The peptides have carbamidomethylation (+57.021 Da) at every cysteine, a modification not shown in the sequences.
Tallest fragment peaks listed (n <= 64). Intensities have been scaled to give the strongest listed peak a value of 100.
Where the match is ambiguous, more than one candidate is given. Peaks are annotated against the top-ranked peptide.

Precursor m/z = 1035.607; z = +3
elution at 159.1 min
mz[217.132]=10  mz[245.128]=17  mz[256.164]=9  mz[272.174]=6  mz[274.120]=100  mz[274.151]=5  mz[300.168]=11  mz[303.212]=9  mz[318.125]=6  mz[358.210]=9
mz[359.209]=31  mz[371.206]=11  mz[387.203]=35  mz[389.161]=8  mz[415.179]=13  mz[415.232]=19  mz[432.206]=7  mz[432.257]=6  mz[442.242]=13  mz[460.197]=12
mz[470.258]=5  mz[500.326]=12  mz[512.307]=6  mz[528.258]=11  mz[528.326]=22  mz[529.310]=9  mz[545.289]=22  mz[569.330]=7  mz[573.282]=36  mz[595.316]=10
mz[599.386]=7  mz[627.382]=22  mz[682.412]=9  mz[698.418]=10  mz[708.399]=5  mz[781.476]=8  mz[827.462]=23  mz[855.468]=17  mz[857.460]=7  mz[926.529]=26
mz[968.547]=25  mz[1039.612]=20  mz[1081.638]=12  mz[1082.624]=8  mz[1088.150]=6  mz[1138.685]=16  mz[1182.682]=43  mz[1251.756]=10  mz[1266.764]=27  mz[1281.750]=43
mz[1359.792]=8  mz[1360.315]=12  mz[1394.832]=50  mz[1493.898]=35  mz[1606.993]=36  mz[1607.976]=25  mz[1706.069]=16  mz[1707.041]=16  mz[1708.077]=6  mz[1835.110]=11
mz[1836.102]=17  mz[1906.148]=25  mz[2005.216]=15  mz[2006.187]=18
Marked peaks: internal-PF-CO at 217.132 | internal-PF at 245.128 | internal-AAL at 256.164 | internal-LW-CO at 272.174 | b3 at 274.120 | internal-LW at 300.168 | y2 at 303.212 | internal-PFL at 358.210 | a4 at 359.209 | internal-ALW at 371.206 | b4 at 387.203 | y3-NH3 at 415.232 | y3 at 432.257 | internal-AALW at 442.242 | a5 at 545.289 | b5 at 573.282 | y4 at 595.316 | internal-PFLGIV at 627.382 | y5 at 708.399 | y6 at 855.468 | y7 at 968.547 | y8 at 1081.638 | y19++ at 1088.150 | y9 at 1182.682 | y22++ at 1266.764 | y10 at 1281.750 | y23++ at 1359.792 | y11 at 1394.832 | y12 at 1493.898 | y13 at 1606.993 | y14 at 1706.069 | y15 at 1835.110 | y15 isotope at 1836.102 | y16 at 1906.148 | y17 at 2005.216
Peptide: MAALWPFLGIVAEVLVLVTIIFIYEKR
Estimated probability: 99%
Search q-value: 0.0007

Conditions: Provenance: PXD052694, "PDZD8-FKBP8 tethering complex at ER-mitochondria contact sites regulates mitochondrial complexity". The material is from Mus musculus. Recorded for this sample: strain: Neuro2a; material: cells; genotype: Pdzd8-V5-TurboID knock-in; treatment: biotin; dose: 50 µM; time: 30 min; medium: DMEM complete; extract: streptavidin-enriched biotinylated peptides. Proteins were cut into peptides with trypsin. Spectra from Q Exactive.